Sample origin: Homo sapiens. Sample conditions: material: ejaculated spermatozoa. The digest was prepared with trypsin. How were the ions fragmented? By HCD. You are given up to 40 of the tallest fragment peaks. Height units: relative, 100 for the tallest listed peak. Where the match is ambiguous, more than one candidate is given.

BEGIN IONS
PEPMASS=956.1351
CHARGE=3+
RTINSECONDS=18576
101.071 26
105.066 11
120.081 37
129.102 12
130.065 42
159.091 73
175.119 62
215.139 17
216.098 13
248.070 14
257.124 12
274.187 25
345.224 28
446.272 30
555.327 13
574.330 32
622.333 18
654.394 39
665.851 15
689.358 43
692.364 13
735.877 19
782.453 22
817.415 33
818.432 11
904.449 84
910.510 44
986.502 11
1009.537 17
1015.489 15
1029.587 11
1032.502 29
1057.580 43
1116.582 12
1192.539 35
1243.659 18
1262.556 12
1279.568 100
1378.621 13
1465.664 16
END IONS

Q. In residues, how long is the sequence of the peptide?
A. 26 residues in total.

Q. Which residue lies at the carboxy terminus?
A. Residue: arginine (R).

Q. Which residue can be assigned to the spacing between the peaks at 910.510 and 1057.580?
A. Between the peaks lies a gap of 147.070, matching phenylalanine (F), for which the residue mass is 147.068.

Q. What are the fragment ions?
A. imm(Q) = 101.071, imm(F) = 120.081, imm(W) = 159.091, y1 = 175.119, internal QS = 216.098, internal SC[Carbamidomethyl] = 248.070, internal GAQ = 257.124, y2 = 274.187, y3 = 345.224, y4 = 446.272, b5 = 555.327, y5 = 574.330, b11++ = 622.333, b6 = 654.394, b12++ = 665.851, y6 = 689.358, b13-H2O++ = 692.364, b14-H2O++ = 735.877, b8 = 782.453, y7 = 817.415, y8 = 904.449, b9 = 910.510, y9-NH3 = 1015.489, a10 = 1029.587, y9 = 1032.502, b10 = 1057.580, y10 = 1192.539, b11 = 1243.659, y11 = 1279.568, y13 = 1465.664

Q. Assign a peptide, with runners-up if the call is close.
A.
1) LRDGLVGAQFWSASVSC[Carbamidomethyl]QSQDQTAVR 99%